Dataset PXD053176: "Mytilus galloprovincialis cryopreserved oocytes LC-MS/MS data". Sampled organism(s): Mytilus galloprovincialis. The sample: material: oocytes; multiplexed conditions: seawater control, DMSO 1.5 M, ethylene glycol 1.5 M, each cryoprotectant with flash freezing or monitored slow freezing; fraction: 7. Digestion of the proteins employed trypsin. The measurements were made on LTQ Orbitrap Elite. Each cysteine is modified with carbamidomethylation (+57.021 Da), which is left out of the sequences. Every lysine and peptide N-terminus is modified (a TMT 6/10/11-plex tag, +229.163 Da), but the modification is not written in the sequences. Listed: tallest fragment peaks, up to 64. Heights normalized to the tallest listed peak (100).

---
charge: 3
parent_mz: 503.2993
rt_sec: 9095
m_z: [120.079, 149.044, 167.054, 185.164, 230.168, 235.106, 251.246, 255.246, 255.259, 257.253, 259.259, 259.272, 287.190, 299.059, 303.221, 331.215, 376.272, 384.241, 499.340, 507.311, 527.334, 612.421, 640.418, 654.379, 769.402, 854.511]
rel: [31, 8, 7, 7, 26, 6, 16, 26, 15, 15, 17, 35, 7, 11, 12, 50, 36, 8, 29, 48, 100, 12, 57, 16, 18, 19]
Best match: TPVLVDFMK
Reliability: 99%
Alternative assignments: none close
PTMs: only the fixed ones | Formula: C65[13C]8H120N12[15N]2O17S | Mass error: -8.3 ppm | Explained intensity: 72% | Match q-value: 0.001 | Source protein: alpha-L-fucosidase (MGAL_10B060485, A0A8B6HR56) | Residues: 329-337 | Protein's organism: Mytilus galloprovincialis | Precursor neutral mass: 1506.876 Da
Fragment ions:
ion	m/z
y1	376.272
y2	507.311
y3	654.379
y4	769.402
b1	331.215
b3	527.334
b4	640.418
b6	854.511
a1	303.221
a3	499.340
a4	612.421
F immonium	120.079
intact tag	230.168